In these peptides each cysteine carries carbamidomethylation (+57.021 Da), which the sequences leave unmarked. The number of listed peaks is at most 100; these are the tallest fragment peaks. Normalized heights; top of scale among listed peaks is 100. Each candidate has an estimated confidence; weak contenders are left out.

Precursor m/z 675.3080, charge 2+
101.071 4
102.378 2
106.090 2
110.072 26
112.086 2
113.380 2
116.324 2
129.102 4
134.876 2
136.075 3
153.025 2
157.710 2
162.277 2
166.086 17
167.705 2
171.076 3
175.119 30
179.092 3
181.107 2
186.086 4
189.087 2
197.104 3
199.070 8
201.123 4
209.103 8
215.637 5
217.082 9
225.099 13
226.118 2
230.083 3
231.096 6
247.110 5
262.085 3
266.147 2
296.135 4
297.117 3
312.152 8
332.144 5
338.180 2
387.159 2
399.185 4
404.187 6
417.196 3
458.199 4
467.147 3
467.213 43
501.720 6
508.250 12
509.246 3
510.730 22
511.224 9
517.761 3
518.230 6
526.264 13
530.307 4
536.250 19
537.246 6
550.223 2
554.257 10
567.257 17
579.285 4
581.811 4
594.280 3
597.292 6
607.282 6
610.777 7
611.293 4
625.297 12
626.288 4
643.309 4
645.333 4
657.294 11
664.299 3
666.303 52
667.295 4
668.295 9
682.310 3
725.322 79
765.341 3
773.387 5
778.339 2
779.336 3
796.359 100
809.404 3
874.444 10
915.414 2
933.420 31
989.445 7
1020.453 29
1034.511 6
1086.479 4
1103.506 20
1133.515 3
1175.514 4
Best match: ESLSHAGTYNDR, 99%
PTMs: none
Calculated mass: 1348.6008 Da
Error: +0.5 ppm
Cleavages seen: 10 of 11
Source protein: CTP synthase (pyrG, D8DWZ2)
Position in protein: 312-323
Taxon: Segatella baroniae
Precursor neutral mass: 1348.601 Da
Order not fixed by the main ion series: N10-D11
Peaks accounted for: 796.359 y7 | 725.322 y6 | 666.303 p-H2O(2+) | 467.213 y8(2+) | 933.420 y8 | 175.119 y1 | 1020.453 y9 | 110.072 H immonium | 510.730 y9(2+) | 536.250 b5-H2O | 567.257 y4 | 225.099 internal SH | 526.264 a5 | 625.297 b6 | 554.257 b5 | 668.295 y5 | 217.082 b2 | 199.070 b2-H2O | 209.103 internal HA | 312.152 b3-H2O | 610.777 y11(2+) | 607.282 b6-H2O | 404.187 y3 | 501.720 y9-H2O(2+) | 1175.514 b11 | 201.123 internal SL | 399.185 b4-H2O | 296.135 internal SHA | 458.199 y8-H2O(2+) | 664.299 b7-H2O | 765.341 b8-H2O | 136.075 Y immonium | 1133.515 y10 | 197.104 internal SH-CO | 682.310 b7 | 417.196 b4 | 779.336 y7-NH3 | 189.087 a2 | 387.159 y3-NH3 | 338.180 internal LSH | 778.339 y7-H2O | 550.223 y4-NH3 | 915.414 y8-H2O | 112.086 R-NH3 immonium | 181.107 internal HA-CO
Likely also present: VM[Oxidation]NDTQDQNIR/2 at m/z 675.31, with 247.110 b2 | 530.307 y4 | 645.333 y5 | 773.387 y6 | 874.444 y7 | 1103.506 y9

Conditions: Sample source (organism): Segatella baroniae B14. The sample: strain: B14; material: cells; medium: M2-B. The protein sample was treated with trypsin for digestion. The spectra come from Q Exactive HF, and fragmentation was by HCD.